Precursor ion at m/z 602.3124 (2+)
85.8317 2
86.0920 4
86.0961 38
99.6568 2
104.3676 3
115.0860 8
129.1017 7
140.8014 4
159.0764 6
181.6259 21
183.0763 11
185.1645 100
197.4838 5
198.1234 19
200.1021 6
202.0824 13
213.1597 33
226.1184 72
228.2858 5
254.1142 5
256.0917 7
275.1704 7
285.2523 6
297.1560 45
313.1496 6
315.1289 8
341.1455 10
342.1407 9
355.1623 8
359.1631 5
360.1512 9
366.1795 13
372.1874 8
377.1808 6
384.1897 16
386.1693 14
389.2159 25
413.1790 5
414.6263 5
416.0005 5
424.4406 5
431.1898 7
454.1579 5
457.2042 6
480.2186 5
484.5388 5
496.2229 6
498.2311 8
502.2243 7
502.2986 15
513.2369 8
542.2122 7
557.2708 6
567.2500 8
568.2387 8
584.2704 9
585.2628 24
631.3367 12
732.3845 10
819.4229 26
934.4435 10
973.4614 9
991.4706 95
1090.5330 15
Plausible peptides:
* IVGDSTEINQK	high
PTMs: none
Chemical formula: C50H86N14O20
Theoretical neutral mass: 1202.6143 Da
Precursor mass error: -3.3 ppm
Share of listed intensity explained: 46%
Order not shown by the fragments: Q10-K11
Peak annotations: 275.1704 y2 +QK, 389.2159 y3 +N, 502.2986 y4 +I, 631.3367 y5 +E, 732.3845 y6 +T, 819.4229 y7 +S, 934.4435 y8 +D, 991.4706 y9 +G, 1090.5330 y10 +V, 213.1597 b2 +IV, 129.1017 y1-18, 372.1874 y3-17, 973.4614 y9-18, 185.1645 a2, 86.0961 L/I immonium

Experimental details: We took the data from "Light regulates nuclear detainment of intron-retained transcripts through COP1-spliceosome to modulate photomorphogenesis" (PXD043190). The specimen is from Arabidopsis thaliana. Sample details: genotype: DCS2 overexpression (YFP tag); treatment: immunoprecipitation bait DCS2 (YFP tag). Digest: trypsin. Acquisition: HCD on Orbitrap Fusion.